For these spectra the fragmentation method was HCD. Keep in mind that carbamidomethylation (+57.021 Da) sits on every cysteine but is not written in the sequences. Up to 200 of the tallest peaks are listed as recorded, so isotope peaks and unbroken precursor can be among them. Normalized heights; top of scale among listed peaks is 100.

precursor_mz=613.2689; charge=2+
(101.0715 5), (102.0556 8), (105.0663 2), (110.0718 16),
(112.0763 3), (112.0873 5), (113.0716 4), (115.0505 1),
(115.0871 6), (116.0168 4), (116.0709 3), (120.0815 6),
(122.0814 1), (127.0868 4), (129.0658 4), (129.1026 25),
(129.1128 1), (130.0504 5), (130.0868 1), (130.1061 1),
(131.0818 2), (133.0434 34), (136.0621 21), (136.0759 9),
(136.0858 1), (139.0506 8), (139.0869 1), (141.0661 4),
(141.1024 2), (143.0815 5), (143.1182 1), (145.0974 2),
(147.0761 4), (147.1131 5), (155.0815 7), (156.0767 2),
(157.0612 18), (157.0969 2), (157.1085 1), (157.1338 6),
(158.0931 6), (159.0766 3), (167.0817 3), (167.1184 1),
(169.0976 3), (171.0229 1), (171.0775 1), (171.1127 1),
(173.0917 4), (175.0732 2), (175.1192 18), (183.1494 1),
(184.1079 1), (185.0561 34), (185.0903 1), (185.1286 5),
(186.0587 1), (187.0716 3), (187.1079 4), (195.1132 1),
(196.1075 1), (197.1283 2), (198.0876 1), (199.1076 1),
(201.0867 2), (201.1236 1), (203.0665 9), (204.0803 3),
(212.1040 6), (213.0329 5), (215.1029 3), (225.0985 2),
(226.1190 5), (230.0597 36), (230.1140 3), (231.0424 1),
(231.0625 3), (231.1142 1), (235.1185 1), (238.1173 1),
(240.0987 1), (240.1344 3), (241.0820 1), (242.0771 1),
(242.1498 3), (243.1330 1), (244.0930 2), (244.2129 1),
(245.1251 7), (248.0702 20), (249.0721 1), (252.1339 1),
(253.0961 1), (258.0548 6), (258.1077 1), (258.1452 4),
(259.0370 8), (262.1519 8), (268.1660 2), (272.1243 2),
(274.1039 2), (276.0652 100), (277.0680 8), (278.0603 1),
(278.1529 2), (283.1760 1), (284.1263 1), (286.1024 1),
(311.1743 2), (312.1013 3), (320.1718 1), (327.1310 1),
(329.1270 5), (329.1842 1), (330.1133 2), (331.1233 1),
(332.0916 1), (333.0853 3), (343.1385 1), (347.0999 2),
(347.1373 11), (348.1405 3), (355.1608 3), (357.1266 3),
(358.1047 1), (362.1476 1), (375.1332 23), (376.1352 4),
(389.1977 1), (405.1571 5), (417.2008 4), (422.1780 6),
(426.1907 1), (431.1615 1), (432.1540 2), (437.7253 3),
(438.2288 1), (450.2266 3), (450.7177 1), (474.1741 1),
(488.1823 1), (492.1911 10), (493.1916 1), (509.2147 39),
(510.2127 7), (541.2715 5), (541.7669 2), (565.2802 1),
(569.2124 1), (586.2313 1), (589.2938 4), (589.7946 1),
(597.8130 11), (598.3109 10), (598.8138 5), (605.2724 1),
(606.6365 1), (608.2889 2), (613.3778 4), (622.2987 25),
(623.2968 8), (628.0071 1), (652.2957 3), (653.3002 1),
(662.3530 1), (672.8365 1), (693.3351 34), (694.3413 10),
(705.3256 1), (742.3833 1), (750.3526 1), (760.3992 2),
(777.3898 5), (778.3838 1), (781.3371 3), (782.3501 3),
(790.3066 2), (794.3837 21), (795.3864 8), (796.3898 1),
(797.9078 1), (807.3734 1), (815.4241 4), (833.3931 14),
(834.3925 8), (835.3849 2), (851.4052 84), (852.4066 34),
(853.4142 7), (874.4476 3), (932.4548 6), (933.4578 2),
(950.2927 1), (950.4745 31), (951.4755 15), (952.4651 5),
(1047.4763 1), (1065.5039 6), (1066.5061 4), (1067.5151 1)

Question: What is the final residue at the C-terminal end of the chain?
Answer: Arginine, R.

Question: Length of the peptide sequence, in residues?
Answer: 11 residues long.

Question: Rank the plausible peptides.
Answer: CDVGTAISCSR
Est. probability: 99%

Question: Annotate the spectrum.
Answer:
m/z 175.12: y1
m/z 262.15: y2
m/z 422.18: y3
m/z 509.21: y4
m/z 622.30: y5
m/z 693.34: y6
m/z 794.38: y7
m/z 851.41: y8
m/z 950.47: y9
m/z 1065.50: y10
m/z 276.07: b2
m/z 375.13: b3
m/z 432.15: b4
m/z 157.11: y1-H2O
m/z 158.09: y1-NH3
m/z 245.13: y2-NH3
m/z 405.16: y3-NH3
m/z 492.19: y4-NH3
m/z 605.27: y5-NH3
m/z 833.39: y8-H2O
m/z 417.20: y8-H2O²⁺
m/z 932.45: y9-H2O
m/z 258.05: b2-H2O
m/z 357.13: b3-H2O
m/z 586.23: b6-H2O
m/z 133.04: a1
m/z 248.07: a2
m/z 347.14: a3
m/z 129.10: int VG-CO
m/z 131.08: int GT-CO
m/z 141.07: int GT-H2O
m/z 145.10: int TA-CO
m/z 155.08: int TA-H2O
m/z 157.10: int VG
m/z 157.13: int AI-CO
m/z 159.08: int GT
m/z 173.09: int TA
m/z 185.13: int AI
m/z 187.11: int DV-CO
m/z 201.12: int IS
m/z 212.10: int GTA-H2O
m/z 215.10: int DV
m/z 230.11: int GTA
m/z 240.13: int VGT-H2O
m/z 258.15: int VGT
m/z 272.12: int DVG
m/z 329.18: int VGTA
m/z 112.09: Imm-R-NH3
m/z 129.11: Imm-R
m/z 249.07: a2 13C
m/z 277.07: b2 13C
m/z 348.14: a3 13C
m/z 376.14: b3 13C
m/z 493.19: y4-NH3 13C
m/z 623.30: y5 13C
m/z 694.34: y6 13C
m/z 795.39: y7 13C
m/z 796.39: y7 13C2
m/z 834.39: y8-H2O 13C
m/z 852.41: y8 13C
m/z 853.41: y8 13C2
m/z 933.46: y9-H2O 13C
m/z 951.48: y9 13C
m/z 1066.51: y10 13C
m/z 1067.52: y10 13C2

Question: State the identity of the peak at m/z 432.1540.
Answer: The signal at m/z 432.1540 is annotated b4: the first 4 residues (CDVG), charge 1+.

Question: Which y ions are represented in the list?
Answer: y1, y2, y3, y4, y5, y6, y7, y8, y9 and y10.